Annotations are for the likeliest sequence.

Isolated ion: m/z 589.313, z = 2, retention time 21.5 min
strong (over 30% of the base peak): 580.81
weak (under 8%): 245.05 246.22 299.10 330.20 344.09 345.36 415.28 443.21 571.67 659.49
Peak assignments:
mz,ion
659.49,y6
Best hit: QQFDKPSVTK
Estimated probability: 60%

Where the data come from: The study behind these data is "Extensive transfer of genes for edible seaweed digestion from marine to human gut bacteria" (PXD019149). This one is from Bacteroides thetaiotaomicron. The digest was prepared with trypsin. The instrument in this experiment was LTQ Orbitrap Classic; ions were fragmented by CID. Fragments were measured at unit resolution, so match them within 0.5 m/z.